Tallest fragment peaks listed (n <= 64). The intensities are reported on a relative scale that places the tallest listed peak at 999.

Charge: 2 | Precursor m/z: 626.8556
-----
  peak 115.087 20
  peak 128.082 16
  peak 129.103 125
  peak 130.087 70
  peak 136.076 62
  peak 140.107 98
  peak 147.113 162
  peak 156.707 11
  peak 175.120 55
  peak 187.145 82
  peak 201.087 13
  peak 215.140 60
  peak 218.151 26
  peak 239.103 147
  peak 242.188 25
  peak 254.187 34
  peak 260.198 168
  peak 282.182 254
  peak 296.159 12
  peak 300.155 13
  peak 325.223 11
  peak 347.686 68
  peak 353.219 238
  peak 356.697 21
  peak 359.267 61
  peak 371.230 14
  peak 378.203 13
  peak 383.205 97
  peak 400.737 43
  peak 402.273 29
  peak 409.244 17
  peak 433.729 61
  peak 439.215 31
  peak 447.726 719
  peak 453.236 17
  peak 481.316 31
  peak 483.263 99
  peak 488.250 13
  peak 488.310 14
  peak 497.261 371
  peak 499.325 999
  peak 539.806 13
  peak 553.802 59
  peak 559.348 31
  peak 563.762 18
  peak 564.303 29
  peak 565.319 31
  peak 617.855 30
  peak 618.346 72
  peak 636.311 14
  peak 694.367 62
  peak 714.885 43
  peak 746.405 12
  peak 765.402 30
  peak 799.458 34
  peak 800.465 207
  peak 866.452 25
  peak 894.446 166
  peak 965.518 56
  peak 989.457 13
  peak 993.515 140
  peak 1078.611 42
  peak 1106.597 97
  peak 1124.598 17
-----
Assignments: 129.103 [y1-H2O]; 130.087 [y1-NH3]; 147.113 [y1]; 201.087 [internal EA]; 242.188 [y2-H2O]; 260.198 [y2]; 300.155 [internal AEV]; 347.686 [b5 2+]; 359.267 [y3]; 383.205 [b6 2+]; 439.215 [b7-NH3 2+]; 447.726 [b7 2+]; 488.310 [y4]; 497.261 [b8 2+]; 553.802 [b9 2+]; 559.348 [y5]; 565.319 [b4]; 617.855 [prec-H2O 2+]; 618.346 [prec-NH3 2+]; 694.367 [b5]; 765.402 [b6]; 866.452 [a7]; 894.446 [b7]; 965.518 [a8]; 993.515 [b8]; 1078.611 [a9]; 1106.597 [b9]
Assignment: RK(+56.03)SHEAEVLK
Match probability: 85%
Other possibilities: none close
Mods: propionylation on K2; Calculated monoisotopic mass: 1251.6935 Da; Mass error: +2.5 ppm; Bonds covered: 6 of 9; Source protein: Stathmin (STMN1, P16949); Position in protein: 61-70

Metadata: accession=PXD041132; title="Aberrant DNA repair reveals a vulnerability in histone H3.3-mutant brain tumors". The material is from Homo sapiens. Sample conditions: strain: U2OS; material: cells (histone gel bands from total extract). The sample was digested using trypsin. Instrument used: Q Exactive HF. Fragmentation used: HCD.